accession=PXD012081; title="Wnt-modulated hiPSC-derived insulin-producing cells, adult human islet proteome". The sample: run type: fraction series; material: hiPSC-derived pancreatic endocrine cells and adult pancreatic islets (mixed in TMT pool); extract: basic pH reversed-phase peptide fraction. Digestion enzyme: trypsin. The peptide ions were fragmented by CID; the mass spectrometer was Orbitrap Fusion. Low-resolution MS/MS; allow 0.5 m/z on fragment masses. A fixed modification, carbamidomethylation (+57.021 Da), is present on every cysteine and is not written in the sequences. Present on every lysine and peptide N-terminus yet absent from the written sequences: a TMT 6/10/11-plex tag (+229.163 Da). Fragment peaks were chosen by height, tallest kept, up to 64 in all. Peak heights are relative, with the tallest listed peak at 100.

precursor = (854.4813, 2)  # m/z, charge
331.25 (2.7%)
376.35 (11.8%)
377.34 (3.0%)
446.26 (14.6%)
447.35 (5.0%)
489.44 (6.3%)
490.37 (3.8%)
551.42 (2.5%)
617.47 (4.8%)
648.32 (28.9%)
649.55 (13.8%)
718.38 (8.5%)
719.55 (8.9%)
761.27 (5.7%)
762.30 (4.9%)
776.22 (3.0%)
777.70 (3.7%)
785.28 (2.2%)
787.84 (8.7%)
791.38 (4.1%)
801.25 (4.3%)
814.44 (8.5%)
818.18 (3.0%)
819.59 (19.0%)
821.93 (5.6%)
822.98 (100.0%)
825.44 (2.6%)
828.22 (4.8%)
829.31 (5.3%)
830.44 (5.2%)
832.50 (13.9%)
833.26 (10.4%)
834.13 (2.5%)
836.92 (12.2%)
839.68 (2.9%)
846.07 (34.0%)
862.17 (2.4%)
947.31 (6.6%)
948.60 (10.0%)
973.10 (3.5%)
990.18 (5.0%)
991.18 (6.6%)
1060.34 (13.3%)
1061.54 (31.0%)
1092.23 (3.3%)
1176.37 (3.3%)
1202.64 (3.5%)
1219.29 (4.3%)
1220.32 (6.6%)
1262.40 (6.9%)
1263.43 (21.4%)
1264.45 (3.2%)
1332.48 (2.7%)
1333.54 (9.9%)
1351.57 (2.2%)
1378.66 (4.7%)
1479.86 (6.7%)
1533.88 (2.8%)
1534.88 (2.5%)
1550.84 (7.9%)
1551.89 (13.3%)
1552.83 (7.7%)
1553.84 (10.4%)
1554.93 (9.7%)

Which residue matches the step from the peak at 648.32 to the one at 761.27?
The separation is 112.95, consistent with leucine or isoleucine (L/I) at residue mass 113.08.

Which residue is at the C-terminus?
K (lysine).

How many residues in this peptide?
It has 11 residues.

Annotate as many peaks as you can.
y1 = 376.35, y2 = 489.44, y3 = 617.47, y4 = 718.38, y7 = 1060.34, b1 = 331.25, b2 = 446.26, b4 = 648.32, b5 = 761.27, b6 = 862.17, b10 = 1332.48, b9-NH3 = 1202.64, y1 isotope = 377.34, b2 isotope = 447.35

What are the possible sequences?
TDSDLTQTQLK (prob. 99%)

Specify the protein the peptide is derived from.
Protein angel homolog 2 (ANGEL2, Q5VTE6), residues 420 to 430.

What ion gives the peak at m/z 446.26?
That peak, m/z 446.26, is b2: the first 2 residues (TD), charge 1+.

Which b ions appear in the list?
b1, b2, b4, b5, b6 and b10.